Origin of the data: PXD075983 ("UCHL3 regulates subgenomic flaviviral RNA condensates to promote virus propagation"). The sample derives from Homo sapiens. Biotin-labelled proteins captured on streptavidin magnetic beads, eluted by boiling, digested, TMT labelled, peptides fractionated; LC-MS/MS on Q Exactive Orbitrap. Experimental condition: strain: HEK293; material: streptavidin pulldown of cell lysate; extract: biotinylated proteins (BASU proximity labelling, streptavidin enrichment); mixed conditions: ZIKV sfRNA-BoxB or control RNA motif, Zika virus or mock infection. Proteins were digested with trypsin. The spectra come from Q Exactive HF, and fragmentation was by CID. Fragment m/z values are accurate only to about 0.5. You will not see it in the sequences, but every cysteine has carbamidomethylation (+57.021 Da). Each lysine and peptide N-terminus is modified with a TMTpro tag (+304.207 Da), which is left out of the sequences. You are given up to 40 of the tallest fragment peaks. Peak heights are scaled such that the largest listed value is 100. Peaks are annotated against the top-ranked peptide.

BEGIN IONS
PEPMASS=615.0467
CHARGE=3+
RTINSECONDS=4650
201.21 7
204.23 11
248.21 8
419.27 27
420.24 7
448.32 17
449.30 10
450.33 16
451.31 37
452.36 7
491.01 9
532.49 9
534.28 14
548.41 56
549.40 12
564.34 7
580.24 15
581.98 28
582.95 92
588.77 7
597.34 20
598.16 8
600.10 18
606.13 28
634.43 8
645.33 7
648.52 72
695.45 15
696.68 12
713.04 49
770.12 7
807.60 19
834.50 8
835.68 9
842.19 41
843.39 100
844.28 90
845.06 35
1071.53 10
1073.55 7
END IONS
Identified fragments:
  648.52 b6^2+
  548.41 y2
  713.04 y7^2+
  451.31 y1
  419.27 b1
  600.10 y5^2+
  549.40 y2 13C
  491.01 y3^2+
  564.34 y4^2+
  645.33 b3
  452.36 y1 13C
  420.24 b1 13C
Candidate: NPEAFKPK - 99%
Chemical formula: C67[13C]21H142N14[15N]6O21 | Calculated mass: 1842.1185 Da | Precursor mass error: -0.1 ppm | Matched intensity: 32% | Cleavages seen: 6 of 7 | Organism: Homo sapiens | Order not shown by the fragments: P2-E3